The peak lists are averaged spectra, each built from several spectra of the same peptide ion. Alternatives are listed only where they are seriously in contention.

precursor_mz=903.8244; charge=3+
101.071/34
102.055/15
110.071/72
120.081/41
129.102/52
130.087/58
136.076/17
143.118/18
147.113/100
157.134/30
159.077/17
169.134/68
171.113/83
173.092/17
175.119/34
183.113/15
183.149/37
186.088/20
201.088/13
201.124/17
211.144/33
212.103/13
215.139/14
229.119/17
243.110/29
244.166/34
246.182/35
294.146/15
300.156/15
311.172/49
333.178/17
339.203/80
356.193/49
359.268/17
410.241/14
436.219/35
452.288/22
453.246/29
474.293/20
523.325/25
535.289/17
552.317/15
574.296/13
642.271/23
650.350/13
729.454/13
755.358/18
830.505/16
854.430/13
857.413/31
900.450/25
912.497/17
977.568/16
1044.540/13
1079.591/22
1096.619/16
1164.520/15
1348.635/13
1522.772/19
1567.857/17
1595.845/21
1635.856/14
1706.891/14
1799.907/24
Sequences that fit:
  LGANPVPLQLAIGAEEHFTGVVDLVK, carrying a sodium ion in place of a proton (+21.982 Da) at an undetermined site (0.99)
Source protein: Elongation factor G (fusA, P0A6M8)
Protein positions: 162-187
Fragment annotation: 147.113 [y1], 171.113 [b2], 339.203 [internal PLQ], 110.071 [immonium H], 130.087 [y1-NH3], 129.102 [y1-H2O], 311.172 [internal NPV], 356.193 [b4], 120.081 [immonium F], 183.149 [internal PL-CO], 246.182 [y2], 436.219 [b5-NH3], 101.071 [immonium Q], 211.144 [internal PL], 453.246 [b5], 243.110 [internal GAN], 523.325 [internal PLQLA], 452.288 [internal PLQL], 1079.591 [y20++], 1595.845 [b16], 474.293 [y4], 186.088 [internal AN], 1522.772 [y14], 143.118 [a2], 201.124 [internal DL-CO], 359.268 [y3], 535.289 [b6-NH3], 1567.857 [a16], 173.092 [internal AE-CO], 159.077 [internal TG], 229.119 [internal DL], 977.568 [y9], 830.505 [y8], 1096.619 [y10-H2O], 552.317 [b6], 102.055 [immonium E], 1635.856 [y15], 1706.891 [y16], 201.088 [internal AE], 212.103 [internal NP], 729.454 [y7]

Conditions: The origin of the sample is Escherichia coli. Fragmented using HCD.